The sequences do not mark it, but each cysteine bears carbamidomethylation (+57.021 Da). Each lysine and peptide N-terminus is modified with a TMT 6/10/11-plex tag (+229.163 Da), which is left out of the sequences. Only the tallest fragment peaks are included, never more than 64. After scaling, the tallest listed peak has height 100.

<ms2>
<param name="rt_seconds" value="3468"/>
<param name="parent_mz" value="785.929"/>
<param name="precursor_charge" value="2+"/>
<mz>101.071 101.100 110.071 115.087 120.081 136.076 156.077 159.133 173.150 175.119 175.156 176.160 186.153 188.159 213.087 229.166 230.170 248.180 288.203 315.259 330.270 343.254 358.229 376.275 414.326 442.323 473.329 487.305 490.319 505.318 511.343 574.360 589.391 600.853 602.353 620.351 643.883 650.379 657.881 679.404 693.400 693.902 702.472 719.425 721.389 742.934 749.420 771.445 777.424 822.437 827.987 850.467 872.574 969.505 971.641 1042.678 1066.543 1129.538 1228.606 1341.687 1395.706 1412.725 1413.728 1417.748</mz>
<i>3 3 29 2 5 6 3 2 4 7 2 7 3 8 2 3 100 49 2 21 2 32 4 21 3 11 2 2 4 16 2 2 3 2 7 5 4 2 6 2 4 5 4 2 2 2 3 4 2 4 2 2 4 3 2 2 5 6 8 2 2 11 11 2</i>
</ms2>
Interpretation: IVCFTTDEK (confidence 0.99)
Theoretical neutral mass: 1569.8478 Da; Explained intensity: 53%; Bond coverage: 7 of 8; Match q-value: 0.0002; Species: Oreochromis niloticus; Measured neutral mass: 1569.843 Da; Order taken from the database: T6-D7
Peak assignments:
mz,ion
230.170,cleaved tag
343.254,b1
315.259,a1
376.275,y1
505.318,y2
442.323,b2
1228.606,y8
602.353,b3
1129.538,y7
120.081,imm F
1066.543,b7
822.437,y5
749.420,b4
969.505,y6
414.326,a2
777.424,precursor-NH3++
850.467,b5
487.305,y2-H2O
574.360,a3
721.389,y4

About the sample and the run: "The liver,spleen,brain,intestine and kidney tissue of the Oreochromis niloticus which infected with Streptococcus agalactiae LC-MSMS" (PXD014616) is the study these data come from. The sample material stems from Oreochromis niloticus niloticus. Recorded for this sample: fraction: 10. The protein sample was treated with trypsin for digestion. Spectra were recorded on Q Exactive using HCD fragmentation.